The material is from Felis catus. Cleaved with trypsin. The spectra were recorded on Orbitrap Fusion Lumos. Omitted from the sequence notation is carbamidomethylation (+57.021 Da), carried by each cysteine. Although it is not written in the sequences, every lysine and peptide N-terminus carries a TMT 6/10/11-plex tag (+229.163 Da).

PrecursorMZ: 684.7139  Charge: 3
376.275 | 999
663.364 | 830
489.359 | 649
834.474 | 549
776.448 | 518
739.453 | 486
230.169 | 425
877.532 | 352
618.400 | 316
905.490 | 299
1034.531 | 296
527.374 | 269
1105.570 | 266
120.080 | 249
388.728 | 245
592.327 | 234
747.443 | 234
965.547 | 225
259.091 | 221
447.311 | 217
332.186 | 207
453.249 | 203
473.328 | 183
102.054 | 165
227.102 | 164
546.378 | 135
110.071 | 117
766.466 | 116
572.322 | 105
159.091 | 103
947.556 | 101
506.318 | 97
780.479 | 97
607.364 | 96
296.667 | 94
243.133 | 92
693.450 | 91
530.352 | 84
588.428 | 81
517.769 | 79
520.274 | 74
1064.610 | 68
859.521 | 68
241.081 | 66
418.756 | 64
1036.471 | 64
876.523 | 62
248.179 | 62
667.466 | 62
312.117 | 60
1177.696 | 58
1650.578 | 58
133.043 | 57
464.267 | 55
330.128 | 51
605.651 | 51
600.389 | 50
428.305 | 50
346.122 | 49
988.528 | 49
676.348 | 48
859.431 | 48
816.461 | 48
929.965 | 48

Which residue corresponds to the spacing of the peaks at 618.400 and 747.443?
The two peaks differ by 129.043; this matches glutamate (E), residue mass 129.043.

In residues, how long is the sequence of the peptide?
The peptide has 14 residues.

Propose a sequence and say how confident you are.
AYQALEEALSEEIK
Probability correct: 0.99
Other possibilities: nothing close

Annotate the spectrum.
102.054	immonium E
230.169	intact tag
241.081	int EE-H2O
243.133	int LE
259.091	int EE
312.117	int EEA-H2O
330.128	int EEA
346.122	int SEE
376.275	y1+
464.267	b2+
489.359	y2+
592.327	b3+
600.389	y3-H2O+
618.400	y3+
663.364	b4+
747.443	y4+
776.448	b5+
816.461	y5-H2O+
834.474	y5+
905.490	b6+
947.556	y6+
1034.531	b7+
1105.570	b8+

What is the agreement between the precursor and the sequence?
From the calculated m/z, 684.7137, an error of +0.3 ppm follows.

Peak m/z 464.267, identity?
m/z 464.267 is b2+: the first 2 residues (AY), charge 1+.

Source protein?
guanylate kinase (GUK1, A0ABI7ZRL9), residues 277 to 290.